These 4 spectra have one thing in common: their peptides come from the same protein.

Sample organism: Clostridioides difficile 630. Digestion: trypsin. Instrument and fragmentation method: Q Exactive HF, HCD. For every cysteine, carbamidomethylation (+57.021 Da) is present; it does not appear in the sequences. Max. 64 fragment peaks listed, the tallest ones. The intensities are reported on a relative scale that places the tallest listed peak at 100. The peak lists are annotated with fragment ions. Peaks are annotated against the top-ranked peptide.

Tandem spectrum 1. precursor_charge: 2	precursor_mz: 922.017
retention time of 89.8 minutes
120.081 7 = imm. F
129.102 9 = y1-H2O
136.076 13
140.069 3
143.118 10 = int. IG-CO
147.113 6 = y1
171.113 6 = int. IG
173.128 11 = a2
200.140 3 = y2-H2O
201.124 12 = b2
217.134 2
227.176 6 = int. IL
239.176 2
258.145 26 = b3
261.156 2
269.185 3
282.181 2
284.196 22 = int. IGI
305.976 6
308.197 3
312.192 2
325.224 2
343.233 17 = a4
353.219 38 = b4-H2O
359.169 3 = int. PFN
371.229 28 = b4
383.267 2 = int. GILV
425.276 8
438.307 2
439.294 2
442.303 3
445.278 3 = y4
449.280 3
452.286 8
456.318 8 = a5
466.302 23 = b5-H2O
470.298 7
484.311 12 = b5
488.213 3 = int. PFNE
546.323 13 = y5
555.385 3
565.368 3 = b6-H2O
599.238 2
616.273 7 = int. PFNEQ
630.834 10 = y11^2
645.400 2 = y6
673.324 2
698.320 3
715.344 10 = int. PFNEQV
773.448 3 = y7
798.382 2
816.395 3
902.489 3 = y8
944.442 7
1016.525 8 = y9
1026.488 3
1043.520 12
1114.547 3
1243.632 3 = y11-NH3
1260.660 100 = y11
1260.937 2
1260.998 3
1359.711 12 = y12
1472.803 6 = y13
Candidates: {"SIGILVPFNEQVTQVAK": 0.99}

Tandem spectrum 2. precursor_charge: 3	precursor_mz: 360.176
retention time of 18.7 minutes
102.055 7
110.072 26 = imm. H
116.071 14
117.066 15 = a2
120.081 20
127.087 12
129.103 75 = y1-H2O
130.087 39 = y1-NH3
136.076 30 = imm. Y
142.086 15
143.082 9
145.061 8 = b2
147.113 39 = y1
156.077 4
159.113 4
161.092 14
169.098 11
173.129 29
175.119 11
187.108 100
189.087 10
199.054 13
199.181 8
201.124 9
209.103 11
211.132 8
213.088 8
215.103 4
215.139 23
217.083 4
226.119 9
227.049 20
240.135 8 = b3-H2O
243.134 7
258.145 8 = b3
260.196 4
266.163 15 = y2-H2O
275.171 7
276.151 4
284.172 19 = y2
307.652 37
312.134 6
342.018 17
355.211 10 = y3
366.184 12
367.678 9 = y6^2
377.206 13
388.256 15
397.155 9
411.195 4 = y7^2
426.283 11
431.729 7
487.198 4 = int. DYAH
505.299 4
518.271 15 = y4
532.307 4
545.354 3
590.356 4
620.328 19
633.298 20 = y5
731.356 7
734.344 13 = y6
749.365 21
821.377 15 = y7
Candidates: {"GSISTDYAHK": 0.99}

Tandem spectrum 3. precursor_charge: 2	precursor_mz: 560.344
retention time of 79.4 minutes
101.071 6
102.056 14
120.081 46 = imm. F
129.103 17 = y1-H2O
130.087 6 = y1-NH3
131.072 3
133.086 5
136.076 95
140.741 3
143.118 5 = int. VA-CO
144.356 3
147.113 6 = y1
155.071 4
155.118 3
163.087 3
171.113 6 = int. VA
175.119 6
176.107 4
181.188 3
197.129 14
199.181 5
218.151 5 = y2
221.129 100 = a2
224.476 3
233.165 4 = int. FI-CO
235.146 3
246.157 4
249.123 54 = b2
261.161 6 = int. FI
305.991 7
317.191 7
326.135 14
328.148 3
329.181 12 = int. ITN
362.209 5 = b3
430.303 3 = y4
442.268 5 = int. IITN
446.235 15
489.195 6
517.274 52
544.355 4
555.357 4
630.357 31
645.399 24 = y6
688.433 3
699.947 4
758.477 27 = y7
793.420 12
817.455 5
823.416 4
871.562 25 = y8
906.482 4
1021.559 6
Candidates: {"TFIITNLVAK": 0.99}

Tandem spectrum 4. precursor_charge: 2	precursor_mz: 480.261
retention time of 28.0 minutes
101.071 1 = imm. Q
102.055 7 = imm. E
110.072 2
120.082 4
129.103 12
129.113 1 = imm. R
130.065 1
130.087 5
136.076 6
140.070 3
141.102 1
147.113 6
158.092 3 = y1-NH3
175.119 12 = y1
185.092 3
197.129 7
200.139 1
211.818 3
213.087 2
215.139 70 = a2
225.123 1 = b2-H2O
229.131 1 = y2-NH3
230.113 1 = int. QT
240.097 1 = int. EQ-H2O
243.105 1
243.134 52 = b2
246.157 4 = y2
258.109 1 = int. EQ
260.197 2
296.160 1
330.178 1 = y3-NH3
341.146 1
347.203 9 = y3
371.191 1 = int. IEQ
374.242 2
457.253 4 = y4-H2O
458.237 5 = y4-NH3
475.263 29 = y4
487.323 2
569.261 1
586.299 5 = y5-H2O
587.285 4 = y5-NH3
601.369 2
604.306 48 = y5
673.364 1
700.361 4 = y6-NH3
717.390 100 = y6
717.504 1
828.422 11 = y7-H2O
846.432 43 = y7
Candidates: {"IEIEQTAR": 0.99}

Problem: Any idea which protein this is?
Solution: DNA 3'-5' helicase (CD630_10380, Q18AN6).

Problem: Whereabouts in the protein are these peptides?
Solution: TFIITNLVAK (32-41), IEIEQTAR (376-383), SIGILVPFNEQVTQVAK (396-412), GSISTDYAHK (667-676).

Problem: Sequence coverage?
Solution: 6% of the protein: 45 of 739 residues.